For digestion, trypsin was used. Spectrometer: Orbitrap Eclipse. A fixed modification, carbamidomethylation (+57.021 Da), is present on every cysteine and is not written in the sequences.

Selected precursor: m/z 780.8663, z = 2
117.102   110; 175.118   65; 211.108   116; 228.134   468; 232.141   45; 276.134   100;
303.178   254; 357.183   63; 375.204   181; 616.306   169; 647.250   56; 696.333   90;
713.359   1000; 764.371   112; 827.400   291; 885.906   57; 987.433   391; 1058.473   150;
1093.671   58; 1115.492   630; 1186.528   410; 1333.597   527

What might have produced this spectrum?
VQFAGACNPPTDAGR (99%)

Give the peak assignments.
713.36 [y7] | 1115.49 [y11] | 1333.60 [y13] | 228.13 [b2] | 1186.53 [y12] | 987.43 [y9] | 827.40 [y8] | 303.18 [y3] | 375.20 [b3] | 616.31 [y6] | 1058.47 [y10] | 211.11 [b2-NH3] | 276.13 [internal-QF] | 696.33 [y7-NH3] | 175.12 [y1] | 357.18 [y7++] | 232.14 [y2]

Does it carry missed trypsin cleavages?
Missed cleavages: none.

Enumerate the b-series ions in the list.
b2 and b3.